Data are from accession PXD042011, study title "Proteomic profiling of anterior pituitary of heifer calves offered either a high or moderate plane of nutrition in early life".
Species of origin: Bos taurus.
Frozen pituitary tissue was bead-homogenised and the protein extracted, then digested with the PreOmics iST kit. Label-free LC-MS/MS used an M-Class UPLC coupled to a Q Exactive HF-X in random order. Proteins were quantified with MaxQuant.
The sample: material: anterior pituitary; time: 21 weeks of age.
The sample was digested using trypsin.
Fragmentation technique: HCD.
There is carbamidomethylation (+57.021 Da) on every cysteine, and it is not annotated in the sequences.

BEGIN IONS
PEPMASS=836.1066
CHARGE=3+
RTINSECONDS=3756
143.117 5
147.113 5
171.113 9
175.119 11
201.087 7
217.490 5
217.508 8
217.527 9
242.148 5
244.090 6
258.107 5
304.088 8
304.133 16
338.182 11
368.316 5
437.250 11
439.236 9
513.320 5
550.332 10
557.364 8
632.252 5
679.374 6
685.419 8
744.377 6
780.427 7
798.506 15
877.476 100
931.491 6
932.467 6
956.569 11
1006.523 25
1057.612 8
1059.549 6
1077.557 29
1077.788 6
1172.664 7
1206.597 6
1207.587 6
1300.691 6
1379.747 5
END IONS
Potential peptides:
- KITTLQLSATDQEAEPTELVYR | 0.99
Theoretical neutral mass: 2505.2962 Da | Matched intensity: 73% | Bonds covered: 16 of 21 | Protein: Fraser extracellular matrix complex subunit 1 (FRAS1, F1N740) | Residues: 2215-2236
Annotated peaks:
  877.476 y7
  1077.557 y9
  1006.523 y8
  798.506 b7
  338.182 y2
  175.119 y1
  956.569 b9
  437.250 y3
  550.332 y4
  439.236 y7²⁺
  685.419 b6
  1057.612 b10
  557.364 b5
  780.427 y6
  1172.664 b11
  201.087 internal EA
  1300.691 b12
  679.374 y5
  1206.597 y10
  244.090 internal DQ
  1059.549 y9-H2O
  258.107 internal QE
  242.148 internal LQ